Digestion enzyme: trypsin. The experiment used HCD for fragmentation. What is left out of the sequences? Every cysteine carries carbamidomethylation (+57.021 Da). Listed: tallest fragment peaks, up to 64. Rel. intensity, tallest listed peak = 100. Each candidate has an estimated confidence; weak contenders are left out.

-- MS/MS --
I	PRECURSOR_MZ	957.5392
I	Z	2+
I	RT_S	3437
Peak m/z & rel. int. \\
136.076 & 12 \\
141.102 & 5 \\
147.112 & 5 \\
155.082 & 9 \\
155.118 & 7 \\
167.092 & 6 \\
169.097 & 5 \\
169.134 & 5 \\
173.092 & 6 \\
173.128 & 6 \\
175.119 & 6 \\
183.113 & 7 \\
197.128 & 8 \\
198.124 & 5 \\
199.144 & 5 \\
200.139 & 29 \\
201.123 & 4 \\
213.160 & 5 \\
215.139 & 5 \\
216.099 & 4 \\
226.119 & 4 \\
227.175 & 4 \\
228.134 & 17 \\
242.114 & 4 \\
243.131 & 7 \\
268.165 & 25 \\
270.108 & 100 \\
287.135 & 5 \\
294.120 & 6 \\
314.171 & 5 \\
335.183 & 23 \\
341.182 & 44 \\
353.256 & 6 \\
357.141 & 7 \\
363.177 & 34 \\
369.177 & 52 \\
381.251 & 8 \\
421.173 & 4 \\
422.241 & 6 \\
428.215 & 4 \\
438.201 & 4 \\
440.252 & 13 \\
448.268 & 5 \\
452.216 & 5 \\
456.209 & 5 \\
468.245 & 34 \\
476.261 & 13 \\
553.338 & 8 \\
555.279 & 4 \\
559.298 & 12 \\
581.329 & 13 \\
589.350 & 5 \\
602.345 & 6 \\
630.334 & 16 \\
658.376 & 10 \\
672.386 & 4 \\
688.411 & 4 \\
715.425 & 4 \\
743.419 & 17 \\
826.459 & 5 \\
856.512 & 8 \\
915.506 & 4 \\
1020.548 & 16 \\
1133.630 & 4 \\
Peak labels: 658.376 y7; 1020.548 y11; 1133.630 y12; 201.123 b2; 183.113 b2-H2O; 452.216 b5-H2O; 173.128 a2
Interpretation: LSPGDVVIIPAGHPVAITAS, 0.60
Precursor neutral mass: 1913.064 Da